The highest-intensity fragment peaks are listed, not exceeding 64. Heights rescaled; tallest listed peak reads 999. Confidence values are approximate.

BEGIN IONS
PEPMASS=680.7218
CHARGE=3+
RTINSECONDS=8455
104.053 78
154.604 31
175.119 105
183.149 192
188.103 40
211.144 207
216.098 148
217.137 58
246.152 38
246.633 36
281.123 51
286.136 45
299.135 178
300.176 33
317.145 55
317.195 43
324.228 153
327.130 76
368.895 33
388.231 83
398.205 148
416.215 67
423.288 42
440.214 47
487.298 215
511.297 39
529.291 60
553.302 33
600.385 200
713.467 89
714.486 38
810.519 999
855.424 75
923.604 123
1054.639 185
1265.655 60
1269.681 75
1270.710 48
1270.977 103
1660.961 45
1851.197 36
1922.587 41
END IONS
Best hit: NTTVLGDATIMLPLLVAAAR
P(correct): 99%
Mods: none | Formula: C90H158N24O27S | Calculated mass: 2039.1449 Da | Bonds covered: 14 of 19 | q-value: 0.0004 | Stretches of unproven order: N1-T2, G6-I10
Marked peaks: 104.053: immonium M, 175.119: y1, 183.149: internal-LP-CO, 188.103: a2, 211.144: internal-LP, 216.098: b2, 246.152: y2, 299.135: b3-H2O, 317.145: b3, 317.195: y3, 324.228: internal-LPL, 388.231: y4, 398.205: b4-H2O, 416.215: b4, 487.298: y5, 511.297: b5-H2O, 529.291: b5, 600.385: y6, 713.467: y7, 810.519: y8, 855.424: b9-H2O, 923.604: y9, 1054.639: y10

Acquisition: Source species: Haloferax volcanii. Experimental condition: material: cytoplasmic extract, nickel affinity eluate; extract: His6-tag co-affinity isolation, tryptic digest. Proteins were subjected to digestion with trypsin. The peptide ions were fragmented by HCD; the mass spectrometer was LTQ Orbitrap Velos.